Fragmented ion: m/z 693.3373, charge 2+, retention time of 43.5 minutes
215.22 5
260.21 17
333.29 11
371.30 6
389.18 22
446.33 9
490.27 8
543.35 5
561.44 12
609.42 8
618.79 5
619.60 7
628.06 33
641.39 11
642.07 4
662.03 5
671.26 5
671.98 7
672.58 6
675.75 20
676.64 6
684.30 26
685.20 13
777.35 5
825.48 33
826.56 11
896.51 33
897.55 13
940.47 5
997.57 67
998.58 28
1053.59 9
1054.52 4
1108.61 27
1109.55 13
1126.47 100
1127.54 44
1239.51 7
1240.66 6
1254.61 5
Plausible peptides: {"MKETAESYLGEK": 0.99}
Molecular formula: C59H96N14O22S; Intensity explained: 85%; Bonds covered: 9 of 11; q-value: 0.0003; Organism: Rhizobium leguminosarum
Annotated peaks: b2 at 260.21, y3 at 333.29, b3-H2O at 371.30, b3 at 389.18, y4 at 446.33, b4 at 490.27, b5-H2O at 543.35, b5 at 561.44, y5 at 609.42, y11-H2O(2+) at 618.79, y11(2+) at 628.06, precursor-H2O(2+) at 684.30, b7 at 777.35, y7 at 825.48, y7+i at 826.56, y8 at 896.51, y8+i at 897.55, b8 at 940.47, y9 at 997.57, y9+i at 998.58, b9 at 1053.59, b9+i at 1054.52, y10-H2O at 1108.61, y10 at 1126.47, y10+i at 1127.54, b11 at 1239.51, b11+i at 1240.66, y11 at 1254.61

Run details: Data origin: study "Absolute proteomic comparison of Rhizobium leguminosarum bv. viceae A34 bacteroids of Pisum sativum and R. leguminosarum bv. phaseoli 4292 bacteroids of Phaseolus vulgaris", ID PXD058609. Bacteroid proteomes of near isogenic Rhizobium leguminosarum strains were compared between pea nodules (bv. viciae A34) and common bean nodules (bv. phaseoli 4292). Absolute protein abundance was measured with a Hi3 spike-in standard, using three biological replicates each run three times. Recorded for this sample: material: root nodule bacteroids. The digesting enzyme was trypsin. Instrument used: LTQ Orbitrap. Fragmentation used: CID. Fragment m/z values are accurate only to about 0.5.